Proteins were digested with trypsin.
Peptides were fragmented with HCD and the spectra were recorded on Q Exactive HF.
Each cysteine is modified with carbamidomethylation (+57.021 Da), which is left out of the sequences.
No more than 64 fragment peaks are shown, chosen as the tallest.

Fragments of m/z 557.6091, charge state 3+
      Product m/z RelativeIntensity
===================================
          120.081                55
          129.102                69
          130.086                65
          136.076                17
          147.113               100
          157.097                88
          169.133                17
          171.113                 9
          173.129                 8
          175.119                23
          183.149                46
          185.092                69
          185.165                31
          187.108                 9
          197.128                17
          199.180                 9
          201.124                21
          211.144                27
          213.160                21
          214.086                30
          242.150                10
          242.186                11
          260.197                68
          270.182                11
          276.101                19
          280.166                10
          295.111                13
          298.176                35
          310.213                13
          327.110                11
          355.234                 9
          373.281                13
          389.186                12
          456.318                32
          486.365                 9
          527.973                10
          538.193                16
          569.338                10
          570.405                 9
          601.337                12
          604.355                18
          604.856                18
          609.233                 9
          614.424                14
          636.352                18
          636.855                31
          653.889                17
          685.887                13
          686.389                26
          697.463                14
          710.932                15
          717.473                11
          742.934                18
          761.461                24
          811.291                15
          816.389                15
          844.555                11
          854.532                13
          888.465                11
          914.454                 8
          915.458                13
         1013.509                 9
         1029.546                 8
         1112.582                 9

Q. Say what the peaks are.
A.
- y1 +K, 147.113
- y2 +L, 260.197
- y3 +L, 373.281
- y4 +L, 486.365
- y5 +Q, 614.424
- y6 +M(ox), 761.461
- b2 +FM(ox), 295.111
- b4 +QD, 538.193
- b5 +A, 609.233
- b7 +SD, 811.291
- y1-H2O, 129.102
- y1-NH3, 130.086
- y2-H2O, 242.186
- y6-CH4SO, 697.463
- int(QLL), 355.234
- int(M(ox)QL), 389.186
- imm F, 120.081

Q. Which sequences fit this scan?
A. {"FM(ox)QDASDVM(ox)QLLLK": "confident"}

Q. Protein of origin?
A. Importin-5 (IPO5, O00410), residues 573 to 586.

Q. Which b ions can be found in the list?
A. b2, b4, b5 and b7.